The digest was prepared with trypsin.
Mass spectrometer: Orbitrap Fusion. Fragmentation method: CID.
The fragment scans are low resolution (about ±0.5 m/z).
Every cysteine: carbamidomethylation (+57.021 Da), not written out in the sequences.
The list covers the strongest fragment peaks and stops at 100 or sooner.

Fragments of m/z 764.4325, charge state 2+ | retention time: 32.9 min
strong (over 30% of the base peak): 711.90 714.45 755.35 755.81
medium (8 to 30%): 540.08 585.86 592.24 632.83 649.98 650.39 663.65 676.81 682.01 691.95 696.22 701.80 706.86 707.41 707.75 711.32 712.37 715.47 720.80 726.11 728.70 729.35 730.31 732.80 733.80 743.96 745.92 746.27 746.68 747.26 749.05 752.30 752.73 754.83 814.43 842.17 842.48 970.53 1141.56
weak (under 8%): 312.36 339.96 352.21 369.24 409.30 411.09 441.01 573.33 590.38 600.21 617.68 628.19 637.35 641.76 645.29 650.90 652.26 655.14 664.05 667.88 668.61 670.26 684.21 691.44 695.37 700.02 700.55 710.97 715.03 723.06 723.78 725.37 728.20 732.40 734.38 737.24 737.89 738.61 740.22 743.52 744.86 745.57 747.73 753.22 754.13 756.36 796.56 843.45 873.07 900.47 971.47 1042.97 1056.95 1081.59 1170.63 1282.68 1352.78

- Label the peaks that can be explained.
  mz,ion
352.21,y3-NH3
369.24,y3
540.08,b5-H2O
585.86,y10++
600.21,y5-NH3
650.39,y11++
714.45,y6
755.35,precursor-H2O++
796.56,b7-H2O
814.43,b7
842.48,y7
843.45,y7 iso1
970.53,y8
971.47,y8 iso1
1141.56,b10-H2O
1170.63,y10
1282.68,y11-NH3

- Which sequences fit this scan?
  EVESLKKPFTPPR [secure, 99%]

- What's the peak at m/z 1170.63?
  The ion observed at m/z 1170.63 is y10. It represents the last 10 residues (SLKKPFTPPR), charge 1+.

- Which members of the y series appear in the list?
  y3, y6, y7, y8, y10 and y11.